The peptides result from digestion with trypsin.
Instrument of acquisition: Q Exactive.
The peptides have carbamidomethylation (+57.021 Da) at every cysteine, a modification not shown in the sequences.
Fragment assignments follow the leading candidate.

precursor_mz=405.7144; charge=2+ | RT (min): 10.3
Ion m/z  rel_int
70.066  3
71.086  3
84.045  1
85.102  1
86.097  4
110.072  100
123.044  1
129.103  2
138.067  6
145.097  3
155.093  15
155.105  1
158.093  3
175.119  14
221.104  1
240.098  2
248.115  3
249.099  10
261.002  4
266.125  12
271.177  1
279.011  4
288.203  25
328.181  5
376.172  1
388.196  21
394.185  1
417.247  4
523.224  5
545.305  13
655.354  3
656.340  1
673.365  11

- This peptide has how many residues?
  7 residues.

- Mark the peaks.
  84.045 → imm E-H2O
86.097 → imm L/I
110.072 → imm H
158.093 → y1-NH3
175.119 → y1
271.177 → y2-NH3
288.203 → y2
328.181 → y6-H2O++
376.172 → b4-H2O
394.185 → b4
417.247 → y3
523.224 → b5
655.354 → y6-H2O
656.340 → y6-NH3
673.365 → y6

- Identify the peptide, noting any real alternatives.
  - HAANEIR (0.98)